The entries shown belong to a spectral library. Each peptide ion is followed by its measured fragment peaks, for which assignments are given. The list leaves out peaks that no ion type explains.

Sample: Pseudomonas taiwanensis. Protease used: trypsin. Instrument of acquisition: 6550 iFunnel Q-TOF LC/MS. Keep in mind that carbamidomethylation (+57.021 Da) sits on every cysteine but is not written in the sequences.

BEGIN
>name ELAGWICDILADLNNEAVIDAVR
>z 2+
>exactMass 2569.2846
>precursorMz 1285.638
159.090; I=12.2 imm(W)
175.118; I=58.6 y1
215.138; I=8.8 a2
314.172; I=7.7 b3
345.223; I=27.1 y3
389.147; I=12.5 ICD internal
460.250; I=76.5 y4
502.234; I=8.7 ICDI internal
529.274; I=46.3 a5
539.259; I=31.7 b5-18
557.274; I=42.8 b5
573.333; I=100.0 y5
642.364; I=19.4 a6
652.345; I=36.7 b6-18
670.357; I=44.8 b6
672.403; I=47.8 y6
743.437; I=33.7 y7
830.387; I=10.5 b7
872.478; I=12.4 y8
927.395; I=12.9 b8-18
945.412; I=16.7 b8
986.522; I=17.7 y9
1040.488; I=11.0 b9-18
1058.496; I=52.6 b9
1100.566; I=43.4 y10
1129.062; I=9.3 y20^2
1153.583; I=10.0 b10-18
1164.578; I=9.1 y21^2
1171.586; I=25.9 b10
1213.652; I=33.5 y11
1242.607; I=23.2 b11
1328.679; I=40.0 y12
1357.642; I=9.3 b12
1399.721; I=51.0 y13
1470.727; I=9.6 b13
END
ID confidence: high

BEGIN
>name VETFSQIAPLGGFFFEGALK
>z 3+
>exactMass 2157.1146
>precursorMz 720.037
70.063; I=27.8 imm(P)
72.079; I=23.2 imm(V)
84.044; I=5.0 imm(E-18)
86.095; I=100.0 imm(L/I)
120.080; I=34.0 imm(F)
121.081; I=5.4 imm(F)+i
147.111; I=7.0 y1
229.118; I=8.6 b2
262.118; I=5.0 GGF internal
313.185; I=18.9 QIA internal
330.162; I=5.0 b3
388.254; I=4.3 y4
400.219; I=8.3 SQIA internal
641.848; I=32.9 y12^2
677.369; I=9.5 y13^2
692.326; I=13.2 b6
811.437; I=11.7 y7
876.446; I=6.7 b8
1015.536; I=7.7 y9
1072.553; I=12.4 y10
1282.689; I=8.5 y12
END
ID confidence: high